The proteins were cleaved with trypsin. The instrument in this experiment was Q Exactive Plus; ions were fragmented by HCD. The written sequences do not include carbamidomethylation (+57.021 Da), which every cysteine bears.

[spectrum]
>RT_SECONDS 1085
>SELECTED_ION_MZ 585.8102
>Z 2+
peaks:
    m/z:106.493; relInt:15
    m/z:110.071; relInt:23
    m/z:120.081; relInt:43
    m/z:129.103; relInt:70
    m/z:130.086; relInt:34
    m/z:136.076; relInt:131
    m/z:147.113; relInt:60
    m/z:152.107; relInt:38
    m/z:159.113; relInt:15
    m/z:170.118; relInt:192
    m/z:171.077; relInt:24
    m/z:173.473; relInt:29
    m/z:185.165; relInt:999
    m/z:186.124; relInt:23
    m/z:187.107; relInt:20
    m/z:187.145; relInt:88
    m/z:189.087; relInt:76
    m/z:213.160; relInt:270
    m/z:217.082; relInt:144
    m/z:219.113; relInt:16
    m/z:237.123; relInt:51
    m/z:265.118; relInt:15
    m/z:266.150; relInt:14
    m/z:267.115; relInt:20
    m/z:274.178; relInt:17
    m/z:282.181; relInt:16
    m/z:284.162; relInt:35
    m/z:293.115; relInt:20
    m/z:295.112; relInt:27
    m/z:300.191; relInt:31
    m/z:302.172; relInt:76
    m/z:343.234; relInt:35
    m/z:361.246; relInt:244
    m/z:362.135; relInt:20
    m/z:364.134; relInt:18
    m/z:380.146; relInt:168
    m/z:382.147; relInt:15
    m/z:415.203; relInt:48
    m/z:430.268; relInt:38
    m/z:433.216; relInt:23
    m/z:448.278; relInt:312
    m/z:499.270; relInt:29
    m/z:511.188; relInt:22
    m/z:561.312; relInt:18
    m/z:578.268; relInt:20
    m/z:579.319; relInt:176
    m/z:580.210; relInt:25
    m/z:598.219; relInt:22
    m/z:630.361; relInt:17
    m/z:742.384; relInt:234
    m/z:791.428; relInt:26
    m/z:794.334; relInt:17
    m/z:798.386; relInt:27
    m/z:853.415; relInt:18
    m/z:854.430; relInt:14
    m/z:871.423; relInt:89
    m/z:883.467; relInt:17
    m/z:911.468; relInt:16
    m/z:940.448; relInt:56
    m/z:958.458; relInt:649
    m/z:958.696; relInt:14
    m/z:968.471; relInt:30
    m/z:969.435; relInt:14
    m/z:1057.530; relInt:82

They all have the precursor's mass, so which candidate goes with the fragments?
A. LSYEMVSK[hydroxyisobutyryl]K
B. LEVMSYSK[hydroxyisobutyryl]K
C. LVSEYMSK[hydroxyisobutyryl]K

Candidate C. The counts of b and y ions that match are 5 for A, 5 for B and 10 for C.

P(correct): 90%
Identified fragments: 129.103 = y1-H2O, 130.086 = y1-NH3, 136.076 = immonium Y, 147.113 = y1, 159.113 = int. VS-CO, 185.165 = a2, 187.107 = int. VS, 189.087 = int. SE-CO, 213.160 = b2, 217.082 = int. SE, 265.118 = int. EY-CO, 267.115 = int. YM-CO, 274.178 = int. SK[hydroxyisobutyryl]-CO, 282.181 = b3-H2O, 284.162 = int. SK[hydroxyisobutyryl]-H2O, 293.115 = int. EY, 295.112 = int. YM, 300.191 = b3, 302.172 = int. SK[hydroxyisobutyryl], 343.234 = y2-H2O, 361.246 = y2, 362.135 = int. SEY-H2O, 364.134 = int. YMS-H2O, 380.146 = int. SEY, 382.147 = int. YMS, 415.203 = int. MSK[hydroxyisobutyryl]-H2O, 430.268 = y3-H2O, 433.216 = int. MSK[hydroxyisobutyryl], 448.278 = y3, 511.188 = int. SEYM, 561.312 = y4-H2O, 579.319 = y4, 742.384 = y5, 853.415 = y6-H2O, 871.423 = y6, 940.448 = y7-H2O, 958.458 = y7, 1057.530 = y8